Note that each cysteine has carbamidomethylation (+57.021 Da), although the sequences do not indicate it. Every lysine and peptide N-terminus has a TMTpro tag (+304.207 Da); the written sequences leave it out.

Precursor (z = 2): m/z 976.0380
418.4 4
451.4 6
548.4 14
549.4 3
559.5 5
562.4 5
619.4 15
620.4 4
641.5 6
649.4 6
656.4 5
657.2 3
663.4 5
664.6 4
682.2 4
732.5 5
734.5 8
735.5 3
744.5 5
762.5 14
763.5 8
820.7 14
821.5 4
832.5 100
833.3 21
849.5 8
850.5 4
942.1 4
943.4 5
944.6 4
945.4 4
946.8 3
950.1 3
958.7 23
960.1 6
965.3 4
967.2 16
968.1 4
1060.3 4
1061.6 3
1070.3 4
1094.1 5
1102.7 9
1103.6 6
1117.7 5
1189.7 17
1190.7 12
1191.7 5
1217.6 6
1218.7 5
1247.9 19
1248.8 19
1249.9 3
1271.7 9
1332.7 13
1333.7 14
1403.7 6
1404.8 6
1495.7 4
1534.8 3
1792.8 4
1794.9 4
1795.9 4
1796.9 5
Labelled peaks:
* 418.4 = b1
* 451.4 = y1
* 548.4 = y2
* 549.4 = y2 isotope
* 562.4 = b3
* 619.4 = y3
* 620.4 = y3 isotope
* 649.4 = b4
* 744.5 = b5-H2O
* 762.5 = b5
* 763.5 = b5 isotope
* 832.5 = y5-NH3
* 833.3 = y5-NH3 isotope
* 849.5 = y5
* 850.5 = y5 isotope
* 967.2 = prec-H2O 2+
* 1102.7 = b8
* 1103.6 = b8 isotope
* 1189.7 = y8
* 1190.7 = y8 isotope
* 1217.6 = b9
* 1218.7 = b9 isotope
* 1332.7 = b10
* 1403.7 = b11
Peptide call: IGSSLPQDDDAPK
Certainty: 99%
Alternatives: none found
Mods: only the fixed ones
Formula: C72[13C]14H141N17[15N]4O29
Calculated monoisotopic mass: 1950.0555 Da
Error: +3.0 ppm
Intensity explained: 55%
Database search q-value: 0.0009
Order not fixed by the main ion series: G2-S3, P6-D8

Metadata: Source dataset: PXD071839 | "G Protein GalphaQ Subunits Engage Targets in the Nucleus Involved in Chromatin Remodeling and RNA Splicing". The biological source of the sample is Homo sapiens. Biotin labeling (500 µM, 1 h), streptavidin pulldown, on-bead trypsin digestion, TMT10plex labeling, high-pH reversed-phase fractionation into 8 fractions; nano-LC C18 on Orbitrap Fusion with multinotch SPS-MS3; Proteome Discoverer 2.4. Sample details: strain: HEK293A; material: cells; extract: streptavidin pulldown of biotinylated proteins; multiplexed conditions: Galphaq(Q209L)-TurboID, Galphaq(wild type)-TurboID, TurboID-CaaX control. Enzymatic digestion was performed using trypsin. Fragmentation by CID; spectra measured on Orbitrap Fusion. MS2 resolution: low (0.5 m/z tolerance).